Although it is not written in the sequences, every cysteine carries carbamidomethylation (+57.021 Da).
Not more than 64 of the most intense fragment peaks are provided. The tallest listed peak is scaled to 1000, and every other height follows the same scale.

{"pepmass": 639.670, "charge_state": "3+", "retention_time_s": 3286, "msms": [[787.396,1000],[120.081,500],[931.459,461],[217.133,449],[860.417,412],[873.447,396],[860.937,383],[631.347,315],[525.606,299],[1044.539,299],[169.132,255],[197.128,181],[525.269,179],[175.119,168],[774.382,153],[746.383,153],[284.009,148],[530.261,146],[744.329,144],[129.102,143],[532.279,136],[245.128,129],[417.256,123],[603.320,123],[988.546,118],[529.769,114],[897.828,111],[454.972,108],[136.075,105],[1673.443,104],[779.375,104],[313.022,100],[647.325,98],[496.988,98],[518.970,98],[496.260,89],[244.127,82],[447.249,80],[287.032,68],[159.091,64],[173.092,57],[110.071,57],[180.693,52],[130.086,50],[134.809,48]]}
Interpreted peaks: 175.119 (y1), 417.256 (y3), 532.279 (y4), 631.347 (y5), 746.383 (y6), 860.417 (y7), 931.459 (y8), 1044.539 (y9), 787.396 (y14²⁺), 525.269 (y14³⁺), 860.937 (y15²⁺), 197.128 (b2), 774.382 (b7), 873.447 (b8), 169.132 (a2), 217.133 (internal PF-CO), 245.128 (internal PF), 530.261 (internal PEGFV), 120.081 (imm(F)), 525.606 (y14³⁺ M+1)
Peptide: VPFPEGFVIANDVDNKR
Estimated confidence: 90%
Also possible: none
Modifications: none; Calculated monoisotopic mass: 1915.9792 Da; Matched intensity: 72%; Cleavages seen: 11 of 16; Source protein: RNA cytosine C(5)-methyltransferase NSUN2 (NSUN2, Q08J23); Species: Homo sapiens; Order not fixed by the main ion series: V1-P2, P4-F7, N15-K16

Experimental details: Organism of origin: Homo sapiens. Ion dissociation was performed by HCD.